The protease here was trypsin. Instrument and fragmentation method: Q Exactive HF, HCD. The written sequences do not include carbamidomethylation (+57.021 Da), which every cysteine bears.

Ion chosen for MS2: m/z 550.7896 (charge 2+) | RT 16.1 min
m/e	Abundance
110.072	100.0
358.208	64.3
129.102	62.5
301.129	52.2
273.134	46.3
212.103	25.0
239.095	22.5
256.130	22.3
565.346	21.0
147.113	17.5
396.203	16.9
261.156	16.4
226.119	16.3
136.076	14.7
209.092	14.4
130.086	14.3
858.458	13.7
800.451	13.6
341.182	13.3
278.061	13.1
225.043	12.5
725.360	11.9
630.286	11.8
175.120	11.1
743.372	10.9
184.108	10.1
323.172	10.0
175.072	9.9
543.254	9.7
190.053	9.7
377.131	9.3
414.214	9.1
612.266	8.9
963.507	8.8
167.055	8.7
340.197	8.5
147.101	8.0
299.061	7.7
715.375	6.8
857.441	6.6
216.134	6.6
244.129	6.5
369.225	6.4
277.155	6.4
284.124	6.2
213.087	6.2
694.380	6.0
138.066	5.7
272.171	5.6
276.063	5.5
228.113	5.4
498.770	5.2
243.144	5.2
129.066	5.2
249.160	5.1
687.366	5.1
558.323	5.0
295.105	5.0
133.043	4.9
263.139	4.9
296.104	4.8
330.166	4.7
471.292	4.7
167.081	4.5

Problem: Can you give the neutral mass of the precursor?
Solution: 1099.565 Da, which is the difference m/z − 1.00728 multiplied by 2.

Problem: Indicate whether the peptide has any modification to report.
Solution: Nope.

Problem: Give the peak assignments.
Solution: {"110.072": "imm H", "129.102": "y1-18", "130.086": "y1-17", "136.076": "imm Y", "147.113": "y1", "184.108": "internal-PN-28", "212.103": "internal-PN", "243.144": "y2-18", "244.129": "y2-17", "249.160": "internal-YI-28", "261.156": "y2", "273.134": "a2", "277.155": "internal-YI", "301.129": "b2", "330.166": "internal-IES", "340.197": "y3-18", "341.182": "y3-17", "358.208": "y3", "396.203": "b3-18", "414.214": "b3", "471.292": "y4", "543.254": "b4", "558.323": "y5", "630.286": "b5", "687.366": "y6", "715.375": "a6", "725.360": "b6-18", "743.372": "b6", "800.451": "y7", "963.507": "y8"}

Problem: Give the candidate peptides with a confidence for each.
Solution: HYIESLPNK
Estimated probability: 99%